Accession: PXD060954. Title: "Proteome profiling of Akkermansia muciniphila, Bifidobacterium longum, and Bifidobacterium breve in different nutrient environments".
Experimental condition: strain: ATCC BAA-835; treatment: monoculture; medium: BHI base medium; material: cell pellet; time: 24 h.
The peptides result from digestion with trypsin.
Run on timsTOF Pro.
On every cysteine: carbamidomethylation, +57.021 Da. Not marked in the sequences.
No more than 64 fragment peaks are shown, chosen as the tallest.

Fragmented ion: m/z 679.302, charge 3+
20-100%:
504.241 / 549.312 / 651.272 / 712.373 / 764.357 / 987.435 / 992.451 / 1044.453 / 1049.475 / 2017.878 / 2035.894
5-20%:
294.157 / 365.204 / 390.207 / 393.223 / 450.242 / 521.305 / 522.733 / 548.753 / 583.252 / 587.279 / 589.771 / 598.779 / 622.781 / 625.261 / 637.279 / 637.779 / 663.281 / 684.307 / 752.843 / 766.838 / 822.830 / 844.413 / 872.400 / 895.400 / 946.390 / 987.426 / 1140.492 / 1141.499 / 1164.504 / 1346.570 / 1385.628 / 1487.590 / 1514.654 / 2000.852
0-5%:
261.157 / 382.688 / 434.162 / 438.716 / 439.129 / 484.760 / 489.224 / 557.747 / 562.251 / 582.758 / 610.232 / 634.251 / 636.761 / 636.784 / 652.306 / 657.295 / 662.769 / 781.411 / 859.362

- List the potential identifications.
  VGHVGVYCDGPMLM(+15.99)NENK, probability 99%

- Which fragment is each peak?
  - 261.157: y2
- 294.157: b3
- 382.688: y6^2+
- 393.223: b4
- 439.129: internal YCD
- 450.242: b5
- 504.241: y4
- 522.733: b10^2+
- 549.312: b6
- 562.251: b11-H2O^2+
- 582.758: y10^2+
- 587.279: y5-CH4SO
- 634.251: y5-NH3
- 636.784: b12^2+
- 651.272: y5
- 662.769: y11^2+
- 684.307: b13-H2O^2+
- 712.373: b7
- 764.357: y6
- 766.838: b14^2+
- 844.413: a8
- 872.400: b8
- 895.400: y7
- 987.435: b9
- 992.451: y8
- 1044.453: b10
- 1049.475: y9
- 1141.499: b11
- 1164.504: y10
- 1385.628: b13
- 1487.590: y12
- 1514.654: b14-H2O
- 2035.894: prec

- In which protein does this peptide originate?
  Peptidase M42 family protein (Amuc_0537, B2UP05), residues 156 to 173.

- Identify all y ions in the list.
  y2, y4, y5, y6, y7, y8, y9, y10, y11 and y12.

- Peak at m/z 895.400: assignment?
  The identity of the m/z 895.400 peak is y7: the last 7 residues (MLMNENK), charge 1+.